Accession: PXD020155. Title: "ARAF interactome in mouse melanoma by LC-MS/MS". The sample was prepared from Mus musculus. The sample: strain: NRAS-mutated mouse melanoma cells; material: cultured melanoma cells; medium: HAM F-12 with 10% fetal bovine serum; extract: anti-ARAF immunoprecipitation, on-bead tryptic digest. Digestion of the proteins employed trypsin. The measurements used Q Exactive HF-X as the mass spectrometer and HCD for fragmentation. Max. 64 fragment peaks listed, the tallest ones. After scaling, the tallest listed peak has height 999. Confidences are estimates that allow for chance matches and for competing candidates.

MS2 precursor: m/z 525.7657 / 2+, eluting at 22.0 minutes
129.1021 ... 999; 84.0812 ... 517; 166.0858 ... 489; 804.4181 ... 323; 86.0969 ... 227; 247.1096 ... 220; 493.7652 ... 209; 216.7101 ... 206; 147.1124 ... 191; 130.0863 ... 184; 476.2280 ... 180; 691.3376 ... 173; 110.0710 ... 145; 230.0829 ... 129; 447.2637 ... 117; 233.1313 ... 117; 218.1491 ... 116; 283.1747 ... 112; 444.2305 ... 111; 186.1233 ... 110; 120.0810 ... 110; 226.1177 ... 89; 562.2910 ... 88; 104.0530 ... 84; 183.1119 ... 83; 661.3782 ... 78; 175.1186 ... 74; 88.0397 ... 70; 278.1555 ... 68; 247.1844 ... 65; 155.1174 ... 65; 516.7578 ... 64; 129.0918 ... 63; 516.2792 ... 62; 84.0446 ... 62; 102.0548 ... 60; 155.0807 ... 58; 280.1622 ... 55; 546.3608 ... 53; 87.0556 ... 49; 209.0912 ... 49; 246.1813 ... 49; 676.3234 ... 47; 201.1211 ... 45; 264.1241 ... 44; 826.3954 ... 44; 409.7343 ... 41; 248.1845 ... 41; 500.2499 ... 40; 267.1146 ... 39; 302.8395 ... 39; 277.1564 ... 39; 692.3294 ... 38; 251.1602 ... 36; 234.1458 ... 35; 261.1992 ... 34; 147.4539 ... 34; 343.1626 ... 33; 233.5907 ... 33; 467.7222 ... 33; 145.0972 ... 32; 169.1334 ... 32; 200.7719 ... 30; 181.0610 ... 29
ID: VM[Oxidation]LEDGRSK - high, 99%
Modifications: oxidation on M2
Formula: C42H75N13O16S
Theoretical neutral mass: 1049.5175 Da
Mass error: -0.7 ppm
Cleavages seen: 7 of 8
Source protein: Polyadenylate-binding protein (Pabpc4, Q6PHQ9)
Neutral mass: 1049.517 Da
Order taken from the database: G6-R7
Ions assigned: [(147.1124, "y1"), (234.1458, "y2"), (447.2637, "y4"), (562.2910, "y5"), (691.3376, "y6"), (804.4181, "y7"), (476.2280, "y8²⁺"), (247.1096, "b2"), (129.1021, "y1-H2O"), (130.0863, "y1-NH3"), (444.2305, "y8-CH4SO²⁺"), (467.7222, "y8-NH3²⁺"), (183.1119, "b2-CH4SO"), (493.7652, "prec-CH4SO²⁺"), (516.7578, "prec-H2O²⁺"), (84.0446, "imm E-H2O"), (84.0812, "imm K-NH3"), (86.0969, "imm L/I"), (88.0397, "imm D"), (102.0548, "imm E"), (104.0530, "imm M")]